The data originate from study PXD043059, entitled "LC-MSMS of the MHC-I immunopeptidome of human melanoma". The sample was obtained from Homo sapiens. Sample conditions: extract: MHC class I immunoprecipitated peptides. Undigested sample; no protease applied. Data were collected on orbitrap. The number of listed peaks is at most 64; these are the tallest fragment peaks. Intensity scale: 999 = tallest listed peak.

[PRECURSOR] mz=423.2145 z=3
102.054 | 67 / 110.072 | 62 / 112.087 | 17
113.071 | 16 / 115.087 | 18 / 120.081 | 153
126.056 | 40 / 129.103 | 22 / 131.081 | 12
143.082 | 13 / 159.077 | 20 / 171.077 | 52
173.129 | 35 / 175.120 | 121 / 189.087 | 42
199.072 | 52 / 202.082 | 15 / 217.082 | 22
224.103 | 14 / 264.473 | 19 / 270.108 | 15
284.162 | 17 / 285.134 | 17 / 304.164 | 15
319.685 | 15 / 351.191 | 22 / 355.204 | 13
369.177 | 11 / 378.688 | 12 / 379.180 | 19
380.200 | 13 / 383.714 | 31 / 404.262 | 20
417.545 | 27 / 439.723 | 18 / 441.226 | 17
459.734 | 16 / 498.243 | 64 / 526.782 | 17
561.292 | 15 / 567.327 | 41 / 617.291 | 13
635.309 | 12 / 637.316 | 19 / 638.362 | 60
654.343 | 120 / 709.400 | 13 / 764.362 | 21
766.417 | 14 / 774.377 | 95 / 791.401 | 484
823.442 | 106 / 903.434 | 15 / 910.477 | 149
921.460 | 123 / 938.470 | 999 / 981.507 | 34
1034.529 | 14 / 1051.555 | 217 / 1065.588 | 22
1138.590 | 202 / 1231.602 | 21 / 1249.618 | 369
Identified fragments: y1 +R (175.120) | y2 +E (304.164) | y3 +H (441.226) | y4 +G (498.243) | y5 +R (654.343) | y6 +H (791.401) | y7 +F (938.470) | y8 +I (1051.555) | y8³⁺ (351.191) | y9 +S (1138.590) | y9³⁺ (380.200) | b2 +ES (217.082) | y5-NH3 (637.316) | y6-NH3 (774.377) | y8-NH3 (1034.529) | b2-H2O (199.072) | a1 (102.054) | a2 (189.087) | internal-FH (285.134) | imm(H) (110.072) | imm(R-NH3) (112.087) | imm(F) (120.081)
Proposed sequence: ESIFHRGHER
Chance of being right: 0.99
Modifications: none
Formula: C54H82N20O16
Calculated mass: 1266.6218 Da
Mass error: -0.1 ppm
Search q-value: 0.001
Protein's organism: Homo sapiens
Observed mass: 1266.622 Da
Stretches of unproven order: none